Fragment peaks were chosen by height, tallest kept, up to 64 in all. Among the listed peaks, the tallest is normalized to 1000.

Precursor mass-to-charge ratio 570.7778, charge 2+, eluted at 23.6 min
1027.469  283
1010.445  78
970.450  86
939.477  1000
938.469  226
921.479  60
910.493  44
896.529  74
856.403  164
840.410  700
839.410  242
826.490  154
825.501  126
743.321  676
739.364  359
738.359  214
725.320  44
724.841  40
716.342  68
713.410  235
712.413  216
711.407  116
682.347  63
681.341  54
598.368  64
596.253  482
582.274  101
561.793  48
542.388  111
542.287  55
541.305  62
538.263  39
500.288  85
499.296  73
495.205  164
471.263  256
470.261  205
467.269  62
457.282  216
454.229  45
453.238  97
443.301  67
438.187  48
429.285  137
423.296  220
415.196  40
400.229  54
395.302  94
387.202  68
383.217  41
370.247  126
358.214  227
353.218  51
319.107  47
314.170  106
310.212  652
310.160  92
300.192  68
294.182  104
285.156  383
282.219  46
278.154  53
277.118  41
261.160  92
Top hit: LGNLFTGC(cam)MK
Probability correct: 99%
Could also be: none
Molecular formula: C49H81N13O14S2 | Bonds covered: 8 of 9 | Taxon: Myxococcus xanthus | Observed mass: 1139.541 Da
Interpreted peaks: 278.154 (y(2) +MK), 438.187 (y(3) +C(cam)), 495.205 (y(4) +G), 596.253 (y(5) +T), 743.321 (y(6) +F), 856.403 (y(7) +L), 970.450 (y(8) +N), 1027.469 (y(9) +G), 285.156 (b(3) +LGN), 1010.445 (y(9)-NH3), 319.107 (internal-TGC(cam))
Apparently also in the isolation window: TVVTGVEMFR [z=2] - 300.192 (b(3)), 582.274 (y(4)), 681.341 (y(5)), 738.359 (y(6)), 839.410 (y(7))

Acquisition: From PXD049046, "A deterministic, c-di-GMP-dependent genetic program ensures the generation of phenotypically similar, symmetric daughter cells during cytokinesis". The sample was obtained from Myxococcus xanthus. Enzyme: trypsin. Data were collected with HCD fragmentation on Orbitrap Exploris 480.